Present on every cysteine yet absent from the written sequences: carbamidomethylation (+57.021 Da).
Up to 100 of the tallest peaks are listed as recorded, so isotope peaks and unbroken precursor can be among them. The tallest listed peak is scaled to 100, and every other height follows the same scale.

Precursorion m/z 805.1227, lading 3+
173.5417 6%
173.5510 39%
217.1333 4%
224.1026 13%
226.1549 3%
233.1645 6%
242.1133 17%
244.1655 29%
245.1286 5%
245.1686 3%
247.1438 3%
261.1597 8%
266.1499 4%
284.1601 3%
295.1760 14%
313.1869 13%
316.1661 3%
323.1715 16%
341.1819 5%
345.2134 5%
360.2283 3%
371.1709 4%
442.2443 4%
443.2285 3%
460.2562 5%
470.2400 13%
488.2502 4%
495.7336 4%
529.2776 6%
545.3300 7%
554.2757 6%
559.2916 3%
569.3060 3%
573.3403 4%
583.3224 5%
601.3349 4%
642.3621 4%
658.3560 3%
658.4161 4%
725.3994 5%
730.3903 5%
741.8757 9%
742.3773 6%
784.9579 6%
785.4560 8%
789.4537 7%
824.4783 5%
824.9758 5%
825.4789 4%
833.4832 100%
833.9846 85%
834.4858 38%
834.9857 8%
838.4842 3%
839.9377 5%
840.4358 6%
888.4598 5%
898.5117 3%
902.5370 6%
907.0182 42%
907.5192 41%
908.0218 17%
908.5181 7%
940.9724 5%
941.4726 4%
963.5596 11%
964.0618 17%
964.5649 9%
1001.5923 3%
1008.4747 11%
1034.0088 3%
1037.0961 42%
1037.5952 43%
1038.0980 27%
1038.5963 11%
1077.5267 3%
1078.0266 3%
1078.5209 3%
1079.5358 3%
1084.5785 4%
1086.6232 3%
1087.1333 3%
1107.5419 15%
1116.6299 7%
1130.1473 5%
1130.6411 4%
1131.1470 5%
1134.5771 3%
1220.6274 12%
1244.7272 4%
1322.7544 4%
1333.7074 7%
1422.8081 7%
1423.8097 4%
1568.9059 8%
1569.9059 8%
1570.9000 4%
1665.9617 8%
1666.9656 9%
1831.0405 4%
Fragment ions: 244.1655 [y2 +PK], 345.2134 [y3 +T], 545.3300 [y5 +SL], 658.4161 [y6 +I], 789.4537 [y7 +M], 902.5370 [y8 +L], 1116.6299 [y10 +DV], 1244.7272 [y11 +K], 1568.9059 [y14 +PNI], 784.9579 [y14++], 1665.9617 [y15 +P], 833.4832 [y15++], 907.0182 [y16++ +F], 963.5596 [y17++ +I], 1037.0961 [y18++ +F], 1086.6232 [y19++ +V], 1130.1473 [y20++ +S], 242.1133 [b3 +GPS], 341.1819 [b4 +V], 488.2502 [b5 +F], 601.3349 [b6 +I], 226.1549 [y2-H2O], 824.4783 [y15-H2O++], 898.5117 [y16-NH3++], 224.1026 [b3-H2O], 323.1715 [b4-H2O], 470.2400 [b5-H2O], 583.3224 [b6-H2O], 730.3903 [b7-H2O], 313.1869 [a4], 460.2562 [a5], 573.3403 [a6], 217.1333 [int. FP-CO], 233.1645 [int. FI-CO], 245.1286 [int. FP], 247.1438 [int. VF], 261.1597 [int. FI], 266.1499 [int. PSV-H2O], 284.1601 [int. PSV], 360.2283 [int. VFI], 245.1686 [y2 13C], 785.4560 [y14++ 13C], 824.9758 [y15-H2O++ 13C], 825.4789 [y15-H2O++ 13C2], 833.9846 [y15++ 13C], 834.4858 [y15++ 13C2], 834.9857 [y15++ 13C3], 907.5192 [y16++ 13C], 908.0218 [y16++ 13C2], 908.5181 [y16++ 13C3], 964.0618 [y17++ 13C], 964.5649 [y17++ 13C2], 1037.5952 [y18++ 13C], 1038.0980 [y18++ 13C2], 1038.5963 [y18++ 13C3], 1087.1333 [y19++ 13C], 1130.6411 [y20++ 13C], 1131.1470 [y20++ 13C2], 1569.9059 [y14 13C], 1570.9000 [y14 13C2], 1666.9656 [y15 13C]
Matches:
1) GPSVFIFPPNIKDVLMISLTPK 99%
Molecular formula: C115H185N25O29S; Calculated mass: 2412.3491 Da; Precursor mass error: -1.2 ppm; Share of listed intensity explained: 77%; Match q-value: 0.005; Termini: one end was not made by the enzyme; Order taken from the database: G1-P2, P9-I11, D13-V14, S18-L19, P21-K22

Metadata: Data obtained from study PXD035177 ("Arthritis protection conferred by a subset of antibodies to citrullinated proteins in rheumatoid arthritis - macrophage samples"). The sample is from Mus musculus. Digestion enzyme: trypsin. Acquisition details: instrument Orbitrap Fusion Lumos, fragmentation HCD.